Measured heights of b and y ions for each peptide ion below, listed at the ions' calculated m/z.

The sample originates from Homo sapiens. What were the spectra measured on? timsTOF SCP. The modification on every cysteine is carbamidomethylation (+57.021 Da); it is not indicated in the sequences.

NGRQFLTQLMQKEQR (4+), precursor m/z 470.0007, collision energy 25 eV
m=775.411 h=100.0 = y12^2+; m=603.300 h=91.3 = b5; m=560.315 h=85.9 = y4; m=466.753 h=80.4 = y7^2+;
m=303.178 h=75.0 = y2; m=410.211 h=73.9 = y6^2+; m=473.249 h=72.8 = b8^2+; m=328.173 h=65.2 = b3;
m=581.306 h=59.8 = y9^2+; m=819.414 h=51.1 = y6; m=688.374 h=47.8 = y5; m=932.498 h=44.6 = y7;
m=716.384 h=29.3 = b6; m=432.220 h=28.3 = y3; m=456.231 h=25.0 = b4

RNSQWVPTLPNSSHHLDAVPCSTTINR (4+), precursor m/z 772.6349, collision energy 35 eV
m=771.390 h=100.0 = b6; m=1159.071 h=83.3 = y21^2+; m=386.198 h=80.6 = b6^2+; m=474.732 h=76.9 = y8^2+;
m=810.899 h=74.1 = y14^2+; m=426.206 h=66.7 = y7^2+; m=851.404 h=66.7 = y7; m=691.373 h=63.9 = y6;
m=503.294 h=58.3 = y4; m=672.321 h=51.9 = b5; m=1070.538 h=50.9 = b19^2+; m=948.457 h=50.0 = y8;
m=486.242 h=38.9 = b4; m=604.341 h=38.9 = y5; m=1021.004 h=35.2 = b18^2+; m=1047.525 h=8.3 = y9

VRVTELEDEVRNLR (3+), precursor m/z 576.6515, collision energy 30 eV
m=329.211 h=100.0 = y5^2+; m=585.336 h=66.9 = b5; m=786.458 h=61.9 = y6; m=414.235 h=56.8 = b7^2+;
m=687.355 h=56.8 = y11^2+; m=558.347 h=54.7 = y4; m=471.748 h=53.2 = b8^2+; m=402.246 h=52.5 = y3;
m=451.246 h=50.3 = y7^2+; m=720.876 h=46.0 = b12^2+; m=393.733 h=44.6 = y6^2+; m=663.854 h=43.2 = b11^2+;
m=572.309 h=40.3 = y9^2+; m=827.462 h=36.7 = b7; m=698.420 h=34.5 = b6; m=942.489 h=30.2 = b8;
m=256.177 h=28.1 = b2; m=901.485 h=26.6 = y7; m=636.831 h=23.0 = y10^2+; m=515.767 h=20.9 = y8^2+;
m=777.418 h=18.7 = b13^2+; m=456.293 h=16.6 = b4; m=657.415 h=15.8 = y5; m=736.889 h=15.1 = y12^2+;
m=585.804 h=13.7 = b10^2+

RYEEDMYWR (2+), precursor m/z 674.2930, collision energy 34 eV
m=693.284 h=100.0 = b5; m=655.302 h=80.1 = y4; m=320.172 h=49.6 = b2; m=987.388 h=43.3 = b7;
m=449.214 h=41.1 = b3; m=578.257 h=38.3 = b4; m=770.329 h=36.9 = y5; m=1028.414 h=36.9 = y7;
m=524.262 h=36.2 = y3; m=361.198 h=31.9 = y2; m=899.372 h=26.2 = y6; m=1173.467 h=23.4 = b8;
m=824.324 h=21.3 = b6

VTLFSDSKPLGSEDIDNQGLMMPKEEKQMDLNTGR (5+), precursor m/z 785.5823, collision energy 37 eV
m=560.315 h=100.0 = y5; m=596.293 h=62.3 = y10^2+; m=1053.511 h=54.3 = y18^2+; m=724.862 h=52.0 = y12^2+;
m=773.388 h=50.3 = y13^2+; m=314.207 h=47.4 = b3; m=201.123 h=45.7 = b2; m=806.383 h=41.1 = y7;
m=681.351 h=36.6 = b13^2+; m=904.429 h=36.0 = y15^2+; m=675.342 h=34.3 = y6; m=934.441 h=34.3 = y8;
m=750.367 h=33.7 = b7; m=1320.621 h=31.4 = y11; m=1110.532 h=29.7 = y19^2+; m=333.188 h=28.0 = y3;
m=738.864 h=28.0 = b14^2+; m=838.908 h=22.9 = y14^2+; m=795.406 h=22.3 = b15^2+; m=1302.638 h=20.0 = b24^2+;
m=548.308 h=18.3 = b5; m=1191.579 h=17.1 = y10; m=989.481 h=16.6 = y17^2+; m=488.261 h=13.7 = b9^2+;
m=447.231 h=13.1 = y4; m=467.724 h=12.6 = y8^2+; m=461.276 h=11.4 = b4; m=1062.536 h=11.4 = y9;
m=878.462 h=7.4 = b8

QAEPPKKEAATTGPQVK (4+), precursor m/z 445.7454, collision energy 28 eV
m=501.267 h=100.0 = y10^2+; m=565.314 h=96.4 = y11^2+; m=528.314 h=94.0 = y5; m=629.362 h=94.0 = y6;
m=523.251 h=82.1 = b5; m=236.150 h=77.4 = y4^2+; m=730.409 h=65.5 = y7; m=374.240 h=60.7 = y3;
m=779.441 h=59.5 = b7; m=471.293 h=52.4 = y4; m=726.414 h=47.6 = y14^2+; m=651.346 h=25.0 = b6;
m=329.146 h=10.7 = b3

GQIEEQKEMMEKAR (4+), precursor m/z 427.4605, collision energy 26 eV
m=704.832 h=100.0 = y11^2+; m=383.191 h=84.2 = y6^2+; m=511.760 h=82.5 = y8^2+; m=447.712 h=74.6 = y7^2+;
m=634.334 h=71.9 = y5; m=640.310 h=68.4 = y10^2+; m=765.375 h=64.9 = y6; m=374.251 h=63.1 = y3;
m=246.156 h=60.5 = y2; m=503.294 h=44.7 = y4; m=1022.512 h=21.1 = y8; m=894.417 h=17.5 = y7;
m=557.257 h=7.9 = b5

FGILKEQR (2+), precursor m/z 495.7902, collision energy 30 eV
m=673.399 h=100.0 = y5; m=432.220 h=38.6 = y3; m=560.315 h=22.4 = y4; m=303.178 h=20.7 = y2;
m=786.483 h=20.7 = y6; m=843.505 h=18.5 = y7; m=318.181 h=13.1 = b3; m=431.265 h=9.1 = b4;
m=688.403 h=7.4 = b6; m=559.360 h=2.6 = b5

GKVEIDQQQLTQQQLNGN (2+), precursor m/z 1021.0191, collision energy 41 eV
m=673.326 h=100.0 = y6; m=770.404 h=92.0 = b7; m=527.319 h=88.6 = b5; m=1139.605 h=76.1 = b10;
m=642.346 h=75.0 = b6; m=1026.521 h=71.6 = b9; m=304.125 h=68.2 = y3; m=902.433 h=68.2 = y8;
m=414.235 h=60.2 = b4; m=545.268 h=54.5 = y5; m=417.209 h=48.9 = y4; m=1240.653 h=37.5 = b11;
m=898.463 h=23.9 = b8; m=801.385 h=12.5 = y7